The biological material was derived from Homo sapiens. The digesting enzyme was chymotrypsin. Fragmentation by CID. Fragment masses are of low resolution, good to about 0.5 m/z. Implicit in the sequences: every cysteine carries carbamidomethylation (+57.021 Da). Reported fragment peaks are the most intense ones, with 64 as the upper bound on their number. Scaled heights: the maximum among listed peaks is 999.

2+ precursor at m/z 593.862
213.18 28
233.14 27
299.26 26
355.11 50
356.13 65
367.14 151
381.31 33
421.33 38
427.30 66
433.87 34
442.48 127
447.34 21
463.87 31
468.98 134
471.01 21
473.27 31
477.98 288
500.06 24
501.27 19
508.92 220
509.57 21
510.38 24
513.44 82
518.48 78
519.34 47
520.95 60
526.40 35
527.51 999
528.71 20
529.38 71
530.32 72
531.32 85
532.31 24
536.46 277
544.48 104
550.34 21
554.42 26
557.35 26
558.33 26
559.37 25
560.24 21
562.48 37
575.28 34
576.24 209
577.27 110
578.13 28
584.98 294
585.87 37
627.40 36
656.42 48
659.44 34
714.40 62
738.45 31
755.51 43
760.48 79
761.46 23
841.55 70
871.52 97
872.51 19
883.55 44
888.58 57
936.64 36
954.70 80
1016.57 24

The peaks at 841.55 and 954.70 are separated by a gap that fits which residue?
Peak-to-peak difference 113.15; matches leucine or isoleucine (L/I), residue mass 113.08.

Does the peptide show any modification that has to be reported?
No modification to report.

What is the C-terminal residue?
D (aspartate).

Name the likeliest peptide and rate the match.
VAKQTKGKIVD
Est. probability: 0.99
Could also be: n/a

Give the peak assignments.
y2 at 233.14; b3 at 299.26; b4 at 427.30; b9-H2O²⁺ at 468.98; b9²⁺ at 477.98; y9²⁺ at 508.92; b5-H2O at 510.38; b10²⁺ at 527.51; y5 at 531.32; y5+i at 532.31; y10²⁺ at 544.48; precursor-H2O²⁺ at 584.98; b6 at 656.42; y6 at 659.44; y7 at 760.48; y7+i at 761.46; b8 at 841.55; y8-NH3 at 871.52; y8-NH3+i at 872.51; y8 at 888.58; b9-H2O at 936.64; b9 at 954.70; y9 at 1016.57

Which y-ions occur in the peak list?
y2, y5, y6, y7, y8, y9 and y10.

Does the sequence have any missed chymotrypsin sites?
No, none.